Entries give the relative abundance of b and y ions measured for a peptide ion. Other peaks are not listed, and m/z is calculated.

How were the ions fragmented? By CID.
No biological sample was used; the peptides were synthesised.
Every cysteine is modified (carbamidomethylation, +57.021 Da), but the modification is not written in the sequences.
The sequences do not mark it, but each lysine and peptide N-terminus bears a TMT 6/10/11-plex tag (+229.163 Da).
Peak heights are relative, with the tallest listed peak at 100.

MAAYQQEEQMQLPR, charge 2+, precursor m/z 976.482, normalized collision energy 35
1. 361.211 | 33.3% b1+
2. 385.256 | 8.3% y3+
3. 432.248 | 41.7% b2+
4. 503.285 | 50.0% b3+
5. 513.314 | 8.3% y4+
6. 515.753 | 8.3% y8++
7. 644.355 | 25.0% y5+
8. 666.348 | 33.3% b4+
9. 772.413 | 50.0% y6+
10. 794.407 | 50.0% b5+
11. 901.456 | 100.0% y7+
12. 922.465 | 50.0% b6+
13. 1030.499 | 25.0% y8+
14. 1051.508 | 41.7% b7+
15. 1158.557 | 41.7% y9+
16. 1180.551 | 33.3% b8+
17. 1286.616 | 33.3% y10+
18. 1308.609 | 25.0% b9+
19. 1439.650 | 16.7% b10+
20. 1449.679 | 50.0% y11+
21. 1520.716 | 33.3% y12+
22. 1567.708 | 16.7% b11+
23. 1591.753 | 50.0% y13+
24. 1680.792 | 25.0% b12+
25. 1777.845 | 8.3% b13+

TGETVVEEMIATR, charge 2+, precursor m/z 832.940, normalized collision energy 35
1. 276.167 | 3.0% y2+
2. 331.218 | 18.0% b1+
3. 347.204 | 9.0% y3+
4. 360.689 | 2.0% y6++
5. 388.239 | 11.0% b2+
6. 460.288 | 5.0% y4+
7. 517.282 | 61.0% b3+
8. 591.328 | 85.0% y5+
9. 618.330 | 49.0% b4+
10. 717.398 | 89.0% b5+
11. 720.371 | 75.0% y6+
12. 816.466 | 65.0% b6+
13. 849.413 | 29.0% y7+
14. 945.509 | 73.0% b7+
15. 948.482 | 61.0% y8+
16. 1047.550 | 40.0% y9+
17. 1074.552 | 100.0% b8+
18. 1148.598 | 78.0% y10+
19. 1205.592 | 49.0% b9+
20. 1277.641 | 10.0% y11+
21. 1318.676 | 32.0% b10+
22. 1334.662 | 55.0% y12+
23. 1389.713 | 17.0% b11+
24. 1490.761 | 14.0% b12+

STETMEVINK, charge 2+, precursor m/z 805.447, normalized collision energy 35
1. 317.202 | 13.0% b1+
2. 376.276 | 33.0% y1+
3. 418.250 | 12.0% b2+
4. 490.319 | 60.0% y2+
5. 547.292 | 48.0% b3+
6. 603.403 | 71.0% y3+
7. 647.350 | 2.0% y9++
8. 648.340 | 32.0% b4+
9. 702.471 | 60.0% y4+
10. 779.381 | 33.0% b5+
11. 831.514 | 33.0% y5+
12. 908.423 | 100.0% b6+
13. 962.554 | 33.0% y6+
14. 1007.492 | 92.0% b7+
15. 1063.602 | 56.0% y7+
16. 1120.576 | 58.0% b8+
17. 1192.645 | 16.0% y8+
18. 1234.619 | 23.0% b9+
19. 1293.692 | 22.0% y9+

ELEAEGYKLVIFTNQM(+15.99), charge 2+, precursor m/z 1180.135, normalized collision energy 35
1. 359.213 | 5.0% b1+
2. 408.155 | 2.0% y3+
3. 472.297 | 8.0% b2+
4. 509.202 | 4.0% y4+
5. 601.339 | 18.0% b3+
6. 656.271 | 20.0% y5+
7. 669.886 | 3.0% y9++
8. 672.377 | 8.0% b4+
9. 689.885 | 15.0% b8++
10. 746.427 | 18.0% b9++
11. 751.418 | 3.0% y10++
12. 769.355 | 7.0% y6+
13. 795.961 | 55.0% b10++
14. 801.419 | 22.0% b5+
15. 844.450 | 4.0% y12++
16. 852.503 | 32.0% b11++
17. 858.441 | 4.0% b6+
18. 879.969 | 14.0% y13++
19. 926.037 | 35.0% b12++
20. 944.490 | 1.0% y14++
21. 976.561 | 19.0% b13++
22. 981.507 | 9.0% y8+
23. 1001.032 | 3.0% y15++
24. 1021.504 | 11.0% b7+
25. 1033.582 | 41.0% b14++
26. 1097.612 | 100.0% b15++
27. 1338.765 | 8.0% y9+
28. 1378.762 | 16.0% b8+
29. 1491.846 | 20.0% b9+
30. 1558.850 | 7.0% y11+
31. 1590.914 | 56.0% b10+
32. 1687.893 | 6.0% y12+
33. 1703.998 | 43.0% b11+
34. 1758.930 | 9.0% y13+
35. 1851.067 | 22.0% b12+
36. 1887.972 | 2.0% y14+
37. 1952.115 | 4.0% b13+